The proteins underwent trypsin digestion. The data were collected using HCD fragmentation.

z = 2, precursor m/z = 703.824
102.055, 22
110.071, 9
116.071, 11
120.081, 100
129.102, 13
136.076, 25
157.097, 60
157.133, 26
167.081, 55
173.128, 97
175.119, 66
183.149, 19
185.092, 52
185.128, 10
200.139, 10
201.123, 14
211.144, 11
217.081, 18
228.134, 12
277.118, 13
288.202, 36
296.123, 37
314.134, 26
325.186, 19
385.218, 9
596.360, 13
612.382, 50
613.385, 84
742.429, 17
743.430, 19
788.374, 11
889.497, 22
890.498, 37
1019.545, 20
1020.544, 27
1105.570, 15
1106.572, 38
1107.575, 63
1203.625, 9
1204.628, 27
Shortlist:
* ALFGDDYYIC[+71.0371]R, 0.25
Observed mass: 1405.633 Da
Peak labels: 175.119 [y1] | 788.374 [y5] | 185.128 [b2] | 157.133 [a2] | 120.081 [Imm-F] | 136.076 [Imm-Y]